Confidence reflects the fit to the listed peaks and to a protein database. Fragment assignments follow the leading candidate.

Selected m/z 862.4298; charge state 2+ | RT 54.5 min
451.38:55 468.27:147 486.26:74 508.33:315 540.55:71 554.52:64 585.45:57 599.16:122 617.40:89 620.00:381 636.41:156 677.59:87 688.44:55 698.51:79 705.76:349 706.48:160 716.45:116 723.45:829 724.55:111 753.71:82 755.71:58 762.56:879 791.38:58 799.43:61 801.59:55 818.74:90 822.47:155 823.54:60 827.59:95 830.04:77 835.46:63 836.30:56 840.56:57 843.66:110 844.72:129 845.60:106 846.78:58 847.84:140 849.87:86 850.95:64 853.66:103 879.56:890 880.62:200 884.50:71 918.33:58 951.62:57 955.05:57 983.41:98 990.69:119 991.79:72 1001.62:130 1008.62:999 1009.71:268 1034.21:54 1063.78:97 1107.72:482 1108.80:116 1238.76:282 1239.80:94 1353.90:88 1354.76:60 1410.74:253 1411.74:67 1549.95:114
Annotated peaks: y3 +FER 451.38; y4 +G 508.33; y5 +K 636.41; y6 +S 723.45; y7 +V 822.47; y8 +G 879.56; y9 +E 1008.62; y10 +V 1107.72; y10++ 554.52; y11 +M 1238.76; y11++ 620.00; y12 +N(+0.98) 1353.90; y12++ 677.59; y13 +G 1410.74; y13++ 705.76; y14++ +L 762.56; b5 486.26; b6 +M 617.40; b7 +V 716.45; b10 +EGV 1001.62; b15 1549.95; y6-NH3 706.48; b5-H2O 468.27; b7-H2O 698.51; b9-H2O 884.50; a7 688.44; parent-H2O++ 853.66; y6 M+1 724.55; y7 M+1 823.54; y8 M+1 880.62; y9 M+1 1009.71; y10 M+1 1108.80; y11 M+1 1239.80; y12 M+1 1354.76; y13 M+1 1411.74
Putative IDs: {"SLLGN(+0.98)MVEGVSKGFER": 0.99}
Modifications: deamidation on N5 | Monoisotopic mass: 1722.8611 Da | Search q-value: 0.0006 | Protein's organism: Bacillus subtilis | Neutral mass: 1722.845 Da | Order taken from the database: S1-L2, F14-E15

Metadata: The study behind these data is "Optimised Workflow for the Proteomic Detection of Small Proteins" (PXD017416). The sample was sourced from Bacillus subtilis subsp. subtilis str. 168. Recorded for this sample: strain: 168 trp+; material: cells (intracellular proteins); extract: Arg-C digest; method: LTQ Orbitrap Elite, CID. Precursor fragmentation: CID. Fragments were measured at unit resolution, so match them within 0.5 m/z.